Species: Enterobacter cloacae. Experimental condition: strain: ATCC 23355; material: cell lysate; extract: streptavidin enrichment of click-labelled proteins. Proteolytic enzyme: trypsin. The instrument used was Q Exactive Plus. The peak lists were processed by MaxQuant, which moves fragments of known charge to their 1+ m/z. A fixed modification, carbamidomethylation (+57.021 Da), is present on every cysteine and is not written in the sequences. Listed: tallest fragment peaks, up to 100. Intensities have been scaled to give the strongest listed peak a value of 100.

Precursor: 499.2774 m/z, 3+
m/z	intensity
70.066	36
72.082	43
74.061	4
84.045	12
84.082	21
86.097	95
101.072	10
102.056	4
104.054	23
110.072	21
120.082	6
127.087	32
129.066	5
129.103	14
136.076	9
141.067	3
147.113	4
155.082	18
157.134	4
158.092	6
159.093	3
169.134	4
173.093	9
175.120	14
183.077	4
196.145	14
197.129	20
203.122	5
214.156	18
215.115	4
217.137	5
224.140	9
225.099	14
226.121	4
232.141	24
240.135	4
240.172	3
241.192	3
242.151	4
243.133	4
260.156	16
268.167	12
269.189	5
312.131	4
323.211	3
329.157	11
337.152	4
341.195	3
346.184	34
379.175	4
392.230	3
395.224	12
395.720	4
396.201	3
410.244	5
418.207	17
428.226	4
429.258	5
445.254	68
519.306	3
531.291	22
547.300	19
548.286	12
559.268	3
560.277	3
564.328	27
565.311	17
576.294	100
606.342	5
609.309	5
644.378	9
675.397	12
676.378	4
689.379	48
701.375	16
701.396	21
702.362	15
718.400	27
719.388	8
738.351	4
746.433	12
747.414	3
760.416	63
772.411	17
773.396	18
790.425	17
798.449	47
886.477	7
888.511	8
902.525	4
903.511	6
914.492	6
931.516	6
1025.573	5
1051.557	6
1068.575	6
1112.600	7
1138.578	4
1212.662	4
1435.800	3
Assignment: QLVSHK(+43.01)AIMVNGR
Confidence: 90%
Elemental formula: C63H110N22O18S; Precursor mass error: +1.0 ppm; Intensity explained: 57%; Cleavages seen: 10 of 12; Source protein: Small ribosomal subunit protein uS4 (rpsD, A0A0M3F0X6); Location: 116-128; Organism: Enterobacter cloacae
Fragment annotation: y(1) +R = 175.120, y(2) +G = 232.141, y(3) +N = 346.184, y(4) +V = 445.254, y(5) +M = 576.294, y(6) +I = 689.379, y(7) +A = 760.416, y(8) +K(+43.01) = 931.516, y(9) +H = 1068.575, b(2) +QL = 242.151, b(5) +VSH = 565.311, y(1)-NH3 = 158.092, y(2)-NH3 = 215.115, y(3)-NH3 = 329.157, y(4)-NH3 = 428.226, y(5)-NH3 = 559.268, y(8)-NH3 = 914.492, y(10)-NH3 = 1138.578, b(2)-H2O = 224.140, b(3)-H2O = 323.211, b(4)-H2O = 410.244, b(5)-H2O = 547.300, b(5)-NH3 = 548.286, b(6)-H2O = 718.400, b(6)-NH3 = 719.388, b(7)-NH3 = 790.425, b(7)-H2O++ = 395.224, b(7)-NH3++ = 395.720, b(8)-H2O = 902.525, b(8)-NH3 = 903.511, a(1) = 101.072, a(2) = 214.156, SH internal = 225.099, SHK(+43.01) internal = 396.201, imm. V = 72.082, imm. Q-NH3 = 84.045, imm. L/I = 86.097, imm. M = 104.054, imm. H = 110.072